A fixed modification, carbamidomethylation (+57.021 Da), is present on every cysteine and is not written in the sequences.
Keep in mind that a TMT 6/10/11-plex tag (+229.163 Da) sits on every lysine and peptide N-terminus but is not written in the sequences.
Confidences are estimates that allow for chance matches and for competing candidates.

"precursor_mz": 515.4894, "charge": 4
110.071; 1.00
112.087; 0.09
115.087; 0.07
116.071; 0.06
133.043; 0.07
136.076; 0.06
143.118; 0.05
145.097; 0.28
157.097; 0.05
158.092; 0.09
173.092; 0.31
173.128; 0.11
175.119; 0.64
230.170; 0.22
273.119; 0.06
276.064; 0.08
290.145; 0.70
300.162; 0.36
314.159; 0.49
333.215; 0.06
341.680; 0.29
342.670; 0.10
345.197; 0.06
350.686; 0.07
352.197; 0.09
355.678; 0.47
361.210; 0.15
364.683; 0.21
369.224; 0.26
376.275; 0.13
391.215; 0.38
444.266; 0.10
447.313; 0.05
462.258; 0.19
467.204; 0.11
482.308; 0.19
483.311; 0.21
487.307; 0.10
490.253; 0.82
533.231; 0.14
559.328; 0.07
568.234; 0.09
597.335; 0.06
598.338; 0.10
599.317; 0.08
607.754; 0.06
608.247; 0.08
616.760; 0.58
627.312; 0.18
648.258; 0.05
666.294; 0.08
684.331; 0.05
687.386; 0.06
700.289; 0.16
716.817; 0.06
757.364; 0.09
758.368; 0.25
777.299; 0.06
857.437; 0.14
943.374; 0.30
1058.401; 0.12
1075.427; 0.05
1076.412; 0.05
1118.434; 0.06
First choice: MEHTVPSDREDQDDR
Probability: 0.99
Other contenders: none close
Modifications: only the fixed ones
Theoretical neutral mass: 2057.9275 Da
Mass error: +0.5 ppm
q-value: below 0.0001
Protein match: LD21269p (Dmel\CG7182, Q9VSI1)
Location: 105-119
Protein's organism: Drosophila melanogaster
What each peak is: y1 175.119; y2 290.145; y4 533.231; y5 648.258; y6 777.299; y7++ 467.204; y9++ 568.234; y10++ 616.760; y11++ 666.294; y12++ 716.817; b1 361.210; b2 490.253; b3 627.312; b3++ 314.159; b4++ 364.683; y1-NH3 158.092; y2-NH3 273.119; y9-NH3 1118.434; y10-H2O++ 607.754; y10-NH3++ 608.247; b4-H2O++ 355.678; a1 333.215; a2 462.258; a3 599.317; int. PSDRED 700.289; Imm-H 110.071; Imm-R-NH3 112.087; whole tag 230.170

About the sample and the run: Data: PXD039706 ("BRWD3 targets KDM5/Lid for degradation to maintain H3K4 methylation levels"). The analysed material came from Drosophila melanogaster. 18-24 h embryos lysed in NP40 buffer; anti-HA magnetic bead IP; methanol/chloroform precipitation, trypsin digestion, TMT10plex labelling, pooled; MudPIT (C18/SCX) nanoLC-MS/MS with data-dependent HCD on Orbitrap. Sample conditions: material: embryos; time: 18-24 h after egg laying; extract: anti-HA immunoprecipitation; mixed conditions: BRWD3-HA IP and Oregon-R control IP, 3 replicates each. The proteins were cleaved with trypsin. Fragmentation by HCD; spectra measured on Orbitrap Fusion.